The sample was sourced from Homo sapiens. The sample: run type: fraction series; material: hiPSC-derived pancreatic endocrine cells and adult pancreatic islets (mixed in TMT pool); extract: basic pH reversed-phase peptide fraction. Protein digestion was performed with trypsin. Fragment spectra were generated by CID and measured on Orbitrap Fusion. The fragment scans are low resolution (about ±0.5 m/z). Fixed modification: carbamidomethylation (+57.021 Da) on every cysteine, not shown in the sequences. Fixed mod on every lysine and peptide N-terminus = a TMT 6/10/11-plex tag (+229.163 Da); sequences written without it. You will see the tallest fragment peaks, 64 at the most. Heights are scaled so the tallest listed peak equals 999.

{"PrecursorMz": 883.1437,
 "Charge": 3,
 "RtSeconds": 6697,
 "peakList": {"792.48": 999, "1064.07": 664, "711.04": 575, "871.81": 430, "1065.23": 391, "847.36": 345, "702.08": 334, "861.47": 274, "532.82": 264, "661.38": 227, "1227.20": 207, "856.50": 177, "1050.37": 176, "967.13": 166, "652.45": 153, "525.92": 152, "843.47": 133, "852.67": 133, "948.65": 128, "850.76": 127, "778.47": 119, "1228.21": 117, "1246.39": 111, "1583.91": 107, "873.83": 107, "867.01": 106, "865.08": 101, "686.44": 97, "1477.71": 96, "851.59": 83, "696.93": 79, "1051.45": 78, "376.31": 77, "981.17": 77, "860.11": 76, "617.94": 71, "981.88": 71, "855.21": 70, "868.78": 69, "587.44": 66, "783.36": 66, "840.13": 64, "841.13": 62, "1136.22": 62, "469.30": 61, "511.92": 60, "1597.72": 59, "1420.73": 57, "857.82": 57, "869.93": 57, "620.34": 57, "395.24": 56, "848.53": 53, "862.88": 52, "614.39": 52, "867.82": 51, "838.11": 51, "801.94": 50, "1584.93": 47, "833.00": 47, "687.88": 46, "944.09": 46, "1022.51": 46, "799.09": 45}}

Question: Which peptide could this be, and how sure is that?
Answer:
- KVPPGLPSSVYPPSSGEDYGR, probability 99%

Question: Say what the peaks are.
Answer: 469.30: b5^2; 525.92: b6^2; 532.82: y10^2; 661.38: b9^2; 686.44: b2; 702.08: b10-H2O^2 or b10-NH3^2; 711.04: b10^2; 783.36: b3; 792.48: b11^2; 799.09: y15^2; 967.13: y9; 981.17: y19^2; 1050.37: b6; 1051.45: b6 isotope; 1064.07: y10; 1065.23: y10 isotope; 1227.20: y11; 1228.21: y11 isotope; 1420.73: b10; 1583.91: b11; 1584.93: b11 isotope

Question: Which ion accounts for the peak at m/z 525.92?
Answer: m/z 525.92 = b6^2; the first 6 residues (KVPPGL), charge 2+.